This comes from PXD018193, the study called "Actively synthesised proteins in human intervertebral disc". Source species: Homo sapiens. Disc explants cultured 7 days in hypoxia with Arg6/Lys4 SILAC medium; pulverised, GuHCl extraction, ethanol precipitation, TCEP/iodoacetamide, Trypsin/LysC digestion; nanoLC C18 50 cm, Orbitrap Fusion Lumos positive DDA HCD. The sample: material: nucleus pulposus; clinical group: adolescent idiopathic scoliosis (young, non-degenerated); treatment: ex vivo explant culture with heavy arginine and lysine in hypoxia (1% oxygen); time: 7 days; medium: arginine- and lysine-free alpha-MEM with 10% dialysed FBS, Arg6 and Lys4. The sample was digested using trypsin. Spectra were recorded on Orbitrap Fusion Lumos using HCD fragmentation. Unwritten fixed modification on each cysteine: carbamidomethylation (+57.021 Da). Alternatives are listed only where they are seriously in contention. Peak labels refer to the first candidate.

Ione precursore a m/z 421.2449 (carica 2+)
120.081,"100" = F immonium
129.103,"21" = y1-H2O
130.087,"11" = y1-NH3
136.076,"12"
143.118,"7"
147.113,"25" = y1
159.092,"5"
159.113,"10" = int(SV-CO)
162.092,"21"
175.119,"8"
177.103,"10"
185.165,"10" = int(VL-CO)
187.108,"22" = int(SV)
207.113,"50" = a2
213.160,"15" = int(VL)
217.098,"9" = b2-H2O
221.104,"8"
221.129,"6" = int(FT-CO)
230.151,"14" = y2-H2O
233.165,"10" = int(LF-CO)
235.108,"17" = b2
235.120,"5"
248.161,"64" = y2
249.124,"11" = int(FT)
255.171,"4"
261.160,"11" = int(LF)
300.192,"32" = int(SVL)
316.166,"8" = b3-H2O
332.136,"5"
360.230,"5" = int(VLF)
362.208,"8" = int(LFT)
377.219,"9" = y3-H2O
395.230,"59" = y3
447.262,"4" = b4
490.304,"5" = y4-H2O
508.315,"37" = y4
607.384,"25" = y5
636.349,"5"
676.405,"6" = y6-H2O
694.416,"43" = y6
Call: FSVLFTK
Certainty: 0.99
Mods: none; Molecular formula: C42H64N8O10; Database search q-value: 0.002; Protein: Alpha-2-HS-glycoprotein (AHSG, P12763); Species: Bos taurus; Precursor neutral mass: 840.475 Da